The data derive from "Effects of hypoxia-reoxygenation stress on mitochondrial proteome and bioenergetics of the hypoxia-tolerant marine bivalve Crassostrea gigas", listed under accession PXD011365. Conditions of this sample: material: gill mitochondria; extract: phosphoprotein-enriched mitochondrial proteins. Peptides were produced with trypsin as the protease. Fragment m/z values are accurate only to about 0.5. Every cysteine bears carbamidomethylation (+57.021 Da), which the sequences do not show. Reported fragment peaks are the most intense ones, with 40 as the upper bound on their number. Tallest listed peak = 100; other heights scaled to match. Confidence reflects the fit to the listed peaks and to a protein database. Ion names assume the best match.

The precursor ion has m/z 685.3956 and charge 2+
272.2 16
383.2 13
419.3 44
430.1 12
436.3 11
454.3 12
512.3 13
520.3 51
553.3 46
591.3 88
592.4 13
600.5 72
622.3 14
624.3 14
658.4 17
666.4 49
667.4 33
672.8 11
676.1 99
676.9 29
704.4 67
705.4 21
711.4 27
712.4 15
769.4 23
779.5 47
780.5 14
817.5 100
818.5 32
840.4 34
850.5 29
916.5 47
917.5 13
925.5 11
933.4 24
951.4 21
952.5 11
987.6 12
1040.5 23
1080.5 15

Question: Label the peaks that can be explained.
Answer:
y2 +PR	272.2
y3 +F	419.3
y4 +T	520.3
y5 +A	591.3
y6 +L	704.4
y7 +I	817.5
y8 +V	916.5
y9 +A	987.6
y11++ +PD	600.5
b4	383.2
b5 +A	454.3
b6 +V	553.3
b7 +I	666.4
b8 +L	779.5
b9 +A	850.5
b10 +T	951.4
b5-H2O	436.3
b11-H2O	1080.5
precursor-H2O++	676.1
y5 isotope	592.4
y6 isotope	705.4
b8 isotope	780.5
y7 isotope	818.5
y8 isotope	917.5
b10 isotope	952.5

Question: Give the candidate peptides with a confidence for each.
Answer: LGPDAVILATFPR - 0.99

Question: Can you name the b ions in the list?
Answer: b4, b5, b6, b7, b8, b9 and b10.